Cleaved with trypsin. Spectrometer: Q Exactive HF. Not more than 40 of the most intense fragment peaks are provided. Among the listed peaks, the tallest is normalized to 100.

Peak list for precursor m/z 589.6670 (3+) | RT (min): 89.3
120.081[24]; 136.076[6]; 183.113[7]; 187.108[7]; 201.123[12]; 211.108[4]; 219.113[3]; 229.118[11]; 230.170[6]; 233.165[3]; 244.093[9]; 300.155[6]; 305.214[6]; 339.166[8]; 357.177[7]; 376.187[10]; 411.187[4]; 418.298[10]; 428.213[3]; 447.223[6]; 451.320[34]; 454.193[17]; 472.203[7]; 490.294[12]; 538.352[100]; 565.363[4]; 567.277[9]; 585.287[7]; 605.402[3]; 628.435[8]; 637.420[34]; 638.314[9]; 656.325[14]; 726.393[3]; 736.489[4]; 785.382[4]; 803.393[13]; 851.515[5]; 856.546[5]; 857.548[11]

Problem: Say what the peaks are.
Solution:
120.081  Imm-F
187.108  VS internal
201.123  a2
211.108  b2-H2O
219.113  AF internal
229.118  b2
244.093  QD internal
300.155  DLA internal
305.214  whole tag
339.166  b3-H2O
357.177  b3
376.187  FLD internal
428.213  QDLA internal
447.223  DLAF internal
451.320  y1
454.193  b4-H2O
472.203  b4
538.352  y2
567.277  b5-H2O
585.287  b5
637.420  y3
638.314  b6-H2O
656.325  b6
736.489  y4
785.382  b7-H2O
803.393  b7
851.515  y5

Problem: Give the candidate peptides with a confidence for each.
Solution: EVQDLAFLDVVSK(+304.21)
ID confidence: 0.99

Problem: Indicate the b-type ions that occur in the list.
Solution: b2, b3, b4, b5, b6 and b7.

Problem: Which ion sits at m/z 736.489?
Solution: The ion observed at m/z 736.489 is y4. It represents the last 4 residues (VVSK), charge 1+.

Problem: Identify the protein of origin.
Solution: Rap1 GTPase-GDP dissociation stimulator 1 (Rap1gds1, A0A0G2K1D2), residues 571 to 583.